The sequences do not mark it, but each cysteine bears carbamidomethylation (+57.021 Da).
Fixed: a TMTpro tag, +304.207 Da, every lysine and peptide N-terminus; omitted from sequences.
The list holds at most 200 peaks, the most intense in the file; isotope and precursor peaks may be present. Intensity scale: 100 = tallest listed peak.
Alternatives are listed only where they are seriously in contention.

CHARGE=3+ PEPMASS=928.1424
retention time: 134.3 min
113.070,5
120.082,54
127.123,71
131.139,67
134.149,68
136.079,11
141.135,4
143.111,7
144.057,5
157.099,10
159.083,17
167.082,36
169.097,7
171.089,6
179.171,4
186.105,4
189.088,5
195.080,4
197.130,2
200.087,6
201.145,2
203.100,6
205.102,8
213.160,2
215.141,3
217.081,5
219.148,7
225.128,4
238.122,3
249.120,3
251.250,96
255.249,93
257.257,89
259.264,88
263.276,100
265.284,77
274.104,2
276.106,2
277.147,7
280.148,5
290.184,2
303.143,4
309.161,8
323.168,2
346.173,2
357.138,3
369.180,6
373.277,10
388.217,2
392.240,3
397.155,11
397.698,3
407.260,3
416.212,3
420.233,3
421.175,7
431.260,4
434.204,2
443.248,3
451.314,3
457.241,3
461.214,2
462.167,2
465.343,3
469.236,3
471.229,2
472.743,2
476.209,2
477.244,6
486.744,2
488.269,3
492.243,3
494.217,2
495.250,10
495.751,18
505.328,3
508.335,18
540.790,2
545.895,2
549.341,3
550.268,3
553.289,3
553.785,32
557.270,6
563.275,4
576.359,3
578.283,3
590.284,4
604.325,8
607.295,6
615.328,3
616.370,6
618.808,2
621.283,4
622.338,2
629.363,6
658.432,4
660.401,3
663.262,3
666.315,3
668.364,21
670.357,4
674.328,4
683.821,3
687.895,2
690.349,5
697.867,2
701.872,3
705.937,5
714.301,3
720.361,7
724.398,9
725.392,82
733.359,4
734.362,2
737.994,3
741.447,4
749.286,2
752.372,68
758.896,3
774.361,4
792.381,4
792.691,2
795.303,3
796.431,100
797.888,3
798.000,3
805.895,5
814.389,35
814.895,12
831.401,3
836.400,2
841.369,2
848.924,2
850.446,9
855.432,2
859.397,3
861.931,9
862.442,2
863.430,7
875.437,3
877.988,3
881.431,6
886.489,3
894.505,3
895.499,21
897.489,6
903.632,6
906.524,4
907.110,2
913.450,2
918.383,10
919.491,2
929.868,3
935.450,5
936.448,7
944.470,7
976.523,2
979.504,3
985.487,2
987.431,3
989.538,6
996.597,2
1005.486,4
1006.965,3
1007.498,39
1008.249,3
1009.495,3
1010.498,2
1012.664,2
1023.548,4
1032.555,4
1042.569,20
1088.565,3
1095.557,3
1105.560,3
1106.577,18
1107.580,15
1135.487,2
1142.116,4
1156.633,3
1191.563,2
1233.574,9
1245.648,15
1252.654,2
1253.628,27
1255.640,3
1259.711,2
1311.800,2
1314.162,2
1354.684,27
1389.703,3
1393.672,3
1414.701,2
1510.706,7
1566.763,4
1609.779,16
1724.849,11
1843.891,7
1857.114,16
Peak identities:
ion	m/z
imm(F)	120.08
tag reporter	127.12
tag reporter	131.14
tag reporter	134.15
int TGD	274.10
b1	392.24
b2-H2O	431.26
y1	451.31
y2	508.34
y3	668.36
y4	725.39
b5	752.37
y5	796.43
b6-H2O	831.40
y6	895.50
b7	936.45
a8	979.50
b8	1007.50
y7	1042.57
b9-H2O	1088.57
b9	1106.58
b9 iso1	1107.58
b10	1253.63
b11	1354.68
b12-H2O	1393.67
b14-H2O	1609.78
Call: SGSSEPSAVFTGDTLFVAGCGK
Match confidence: 99%
Mods: only the fixed ones; Elemental formula: C109[13C]14H194N26[15N]4O40S; Precursor mass error: -3.1 ppm; Explained intensity: 36%; Bond coverage: 14 of 21; Neutral mass: 2781.405 Da; Residues the ladder does not order: G2-E5, P6-S7, G12-L15

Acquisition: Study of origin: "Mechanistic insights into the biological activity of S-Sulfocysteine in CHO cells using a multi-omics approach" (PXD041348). The sample was obtained from Cricetulus griseus. Sample conditions: run type: fraction series; strain: CHO-K1 GS; material: cells; extract: tryptic peptides, high pH reversed-phase fraction; fraction: fraction 3. Cleaved with trypsin. Recorded on timsTOF Pro.